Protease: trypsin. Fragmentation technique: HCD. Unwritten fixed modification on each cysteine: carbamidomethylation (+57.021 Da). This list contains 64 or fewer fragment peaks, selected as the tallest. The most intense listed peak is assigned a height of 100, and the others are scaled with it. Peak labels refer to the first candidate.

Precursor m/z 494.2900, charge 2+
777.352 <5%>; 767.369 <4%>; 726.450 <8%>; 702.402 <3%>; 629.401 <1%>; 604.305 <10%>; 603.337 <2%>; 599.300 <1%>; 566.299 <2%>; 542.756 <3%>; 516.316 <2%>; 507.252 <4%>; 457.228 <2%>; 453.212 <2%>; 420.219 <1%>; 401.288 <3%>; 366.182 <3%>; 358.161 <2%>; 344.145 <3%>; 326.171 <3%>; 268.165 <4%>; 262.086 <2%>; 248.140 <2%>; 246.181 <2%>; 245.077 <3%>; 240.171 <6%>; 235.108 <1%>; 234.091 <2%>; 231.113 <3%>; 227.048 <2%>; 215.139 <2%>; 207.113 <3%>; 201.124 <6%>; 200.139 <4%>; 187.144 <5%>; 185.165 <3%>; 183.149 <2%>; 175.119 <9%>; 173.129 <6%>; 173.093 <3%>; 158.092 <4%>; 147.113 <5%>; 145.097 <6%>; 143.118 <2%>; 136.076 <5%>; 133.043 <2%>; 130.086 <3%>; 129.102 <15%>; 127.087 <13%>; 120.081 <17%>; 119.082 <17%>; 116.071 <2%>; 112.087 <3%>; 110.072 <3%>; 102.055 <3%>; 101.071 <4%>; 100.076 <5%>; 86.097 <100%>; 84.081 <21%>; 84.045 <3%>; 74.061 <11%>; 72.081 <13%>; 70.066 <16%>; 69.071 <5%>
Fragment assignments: 147.113 -> y1 | 246.181 -> y2 | 603.337 -> y5 | 702.402 -> y6 | 173.093 -> b2 | 129.102 -> y1-H2O | 130.086 -> y1-NH3 | 268.165 -> b3-H2O | 145.097 -> a2 | 344.145 -> internal-VDE | 358.161 -> internal-DEI | 457.228 -> internal-IVDE | 72.081 -> imm. V | 74.061 -> imm. T | 84.045 -> imm. E-H2O | 84.081 -> imm. K-NH3 | 86.097 -> imm. L/I | 102.055 -> imm. E
Leading candidate: ATIVDEIVK
Conf.: 0.95
Could also be: none
Modified residues: none | Matched intensity: 49% | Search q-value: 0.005 | Residues whose order the peaks leave open: A1-T2, D5-I7